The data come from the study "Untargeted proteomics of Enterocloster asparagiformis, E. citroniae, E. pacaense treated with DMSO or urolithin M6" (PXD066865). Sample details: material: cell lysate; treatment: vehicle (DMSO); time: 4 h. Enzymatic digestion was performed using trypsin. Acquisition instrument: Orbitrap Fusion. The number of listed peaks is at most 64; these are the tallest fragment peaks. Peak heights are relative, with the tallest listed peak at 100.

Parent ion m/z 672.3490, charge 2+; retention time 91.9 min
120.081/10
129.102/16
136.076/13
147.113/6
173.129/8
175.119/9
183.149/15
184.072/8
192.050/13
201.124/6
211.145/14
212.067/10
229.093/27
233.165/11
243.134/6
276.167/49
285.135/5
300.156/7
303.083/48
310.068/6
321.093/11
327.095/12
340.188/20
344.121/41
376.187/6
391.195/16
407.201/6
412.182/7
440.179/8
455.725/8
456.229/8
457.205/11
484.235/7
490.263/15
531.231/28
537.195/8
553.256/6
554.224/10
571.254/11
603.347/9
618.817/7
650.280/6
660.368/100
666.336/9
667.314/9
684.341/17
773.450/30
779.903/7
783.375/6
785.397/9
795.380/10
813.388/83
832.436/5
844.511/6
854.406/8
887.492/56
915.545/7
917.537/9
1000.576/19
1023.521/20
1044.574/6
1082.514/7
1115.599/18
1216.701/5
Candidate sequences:
1. NNDLNIGLVDTR | confident
Formula: C55H94N18O21
Monoisotopic mass: 1342.6841 Da
Bonds covered: 10 of 11
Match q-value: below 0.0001
Protein: Thiamine pyrophosphate enzyme, central domain protein (CLOSTASPAR_01054, C0CVQ1)
Species: [Clostridium] asparagiforme
Order not fixed by the main ion series: none
Ion assignments: [(660.37, "y6"), (887.49, "y8"), (276.17, "y2"), (344.12, "b3"), (773.45, "y7"), (229.09, "b2"), (1000.58, "y9"), (1115.60, "y10"), (391.20, "y3"), (490.26, "y4"), (327.10, "b3-NH3"), (571.25, "b5"), (457.21, "b4"), (212.07, "b2-NH3"), (554.22, "b5-NH3"), (175.12, "y1"), (603.35, "y5"), (440.18, "b4-NH3")]